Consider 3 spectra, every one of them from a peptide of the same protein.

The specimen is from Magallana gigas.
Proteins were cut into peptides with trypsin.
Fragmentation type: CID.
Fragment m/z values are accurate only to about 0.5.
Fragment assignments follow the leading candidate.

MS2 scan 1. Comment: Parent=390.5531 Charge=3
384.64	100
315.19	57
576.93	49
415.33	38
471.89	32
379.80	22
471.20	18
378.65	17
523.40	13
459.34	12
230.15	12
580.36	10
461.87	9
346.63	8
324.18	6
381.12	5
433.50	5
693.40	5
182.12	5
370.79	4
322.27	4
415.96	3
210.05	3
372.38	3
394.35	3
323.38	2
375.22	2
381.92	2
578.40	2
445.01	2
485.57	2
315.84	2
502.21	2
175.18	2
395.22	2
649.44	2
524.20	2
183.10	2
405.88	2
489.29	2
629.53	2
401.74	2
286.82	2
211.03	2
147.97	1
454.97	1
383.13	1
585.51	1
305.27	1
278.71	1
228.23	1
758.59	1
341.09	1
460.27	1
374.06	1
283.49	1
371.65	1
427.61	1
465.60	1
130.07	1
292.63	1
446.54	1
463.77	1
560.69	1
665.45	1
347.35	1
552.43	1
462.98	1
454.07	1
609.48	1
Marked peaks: y1 175.18 | b2-H2O 210.05 | y3²⁺ 230.15 | y5²⁺ or y8³⁺ 315.19 | y2 322.27 | b3-NH3 324.18 | y6²⁺ 379.80 | prec-H2O³⁺ 384.64 | y7²⁺ 415.33 | y3 459.34 | y3 13C 460.27 | y8²⁺ 471.89 | b5-H2O 523.40 | b6-H2O 580.36 | b7-H2O 693.40
Putative peptide: QVLAEGLHFR 99%

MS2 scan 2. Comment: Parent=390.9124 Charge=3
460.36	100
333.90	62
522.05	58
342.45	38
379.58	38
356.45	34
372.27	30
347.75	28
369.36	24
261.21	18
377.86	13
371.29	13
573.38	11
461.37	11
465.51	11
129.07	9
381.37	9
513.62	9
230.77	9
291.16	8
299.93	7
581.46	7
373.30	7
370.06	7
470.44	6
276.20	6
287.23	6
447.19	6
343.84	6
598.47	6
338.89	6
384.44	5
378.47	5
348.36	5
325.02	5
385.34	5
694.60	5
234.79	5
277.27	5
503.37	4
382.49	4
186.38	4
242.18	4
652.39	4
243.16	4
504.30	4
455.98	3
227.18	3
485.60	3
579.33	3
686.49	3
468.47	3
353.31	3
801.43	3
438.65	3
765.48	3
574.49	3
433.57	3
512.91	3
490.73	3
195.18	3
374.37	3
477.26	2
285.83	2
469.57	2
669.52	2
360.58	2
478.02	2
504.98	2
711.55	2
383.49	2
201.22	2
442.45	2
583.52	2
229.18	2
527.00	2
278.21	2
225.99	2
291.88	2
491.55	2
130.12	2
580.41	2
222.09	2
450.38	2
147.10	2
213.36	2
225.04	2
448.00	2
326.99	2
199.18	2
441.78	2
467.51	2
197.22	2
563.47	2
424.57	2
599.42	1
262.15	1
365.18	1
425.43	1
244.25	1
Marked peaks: y1-H2O 129.07 | y5²⁺ 230.77 | b2 242.18 | y3 261.21 | a3 or b10³⁺ 342.45 | b6²⁺ 356.45 | y4-H2O 371.29 | y4-NH3 372.27 | y4-NH3 13C 373.30 | y5 460.36 | y5 13C 461.37 | y9²⁺ 465.51 | y10²⁺ 522.05 | y6 573.38 | y6 13C 574.49 | b5 598.47 | b5 13C 599.42 | y7 686.49 | b6 711.55 | y8 801.43
Putative peptide: KLKDLLAQGGK 99%

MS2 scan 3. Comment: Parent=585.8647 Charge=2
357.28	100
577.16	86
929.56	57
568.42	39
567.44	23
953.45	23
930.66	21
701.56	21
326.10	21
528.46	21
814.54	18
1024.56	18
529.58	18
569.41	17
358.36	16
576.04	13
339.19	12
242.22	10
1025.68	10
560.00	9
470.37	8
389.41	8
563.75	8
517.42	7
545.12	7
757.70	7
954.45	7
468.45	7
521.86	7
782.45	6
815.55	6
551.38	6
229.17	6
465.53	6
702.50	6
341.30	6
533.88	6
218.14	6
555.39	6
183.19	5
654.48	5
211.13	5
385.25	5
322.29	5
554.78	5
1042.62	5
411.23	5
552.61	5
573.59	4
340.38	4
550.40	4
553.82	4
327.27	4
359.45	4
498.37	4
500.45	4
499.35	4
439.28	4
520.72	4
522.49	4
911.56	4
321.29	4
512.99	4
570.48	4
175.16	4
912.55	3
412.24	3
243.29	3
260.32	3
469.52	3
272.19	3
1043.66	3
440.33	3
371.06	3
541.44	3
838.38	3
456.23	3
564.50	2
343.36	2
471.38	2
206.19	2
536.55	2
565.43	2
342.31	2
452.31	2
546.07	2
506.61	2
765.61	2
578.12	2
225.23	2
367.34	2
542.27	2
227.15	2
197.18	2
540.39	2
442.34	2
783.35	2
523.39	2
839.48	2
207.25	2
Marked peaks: b2-NH3 225.23 | b2 242.22 | b3-H2O 339.19 | b3 357.28 | b3 13C 358.36 | y4 389.41 | a4 442.34 | b4-H2O 452.31 | b4 470.37 | b4 13C 471.38 | y5 517.42 | prec-H2O²⁺ 577.16 | b6 654.48 | y7 701.56 | y7 13C 702.50 | b7 782.45 | b7 13C 783.35 | y8 814.54 | y8 13C 815.55 | y9-H2O 911.56 | y9 929.56 | y9 13C 930.66 | b10 1024.56 | b10 13C 1025.68
Putative peptide: LKDLLAQGGKK 99%

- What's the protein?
  Prohibitin (A0A8W8K0N9).

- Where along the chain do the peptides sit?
  KLKDLLAQGGK (5-15), LKDLLAQGGKK (6-16), QVLAEGLHFR (59-68).

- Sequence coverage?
  9%, that is 22 of 248 residues.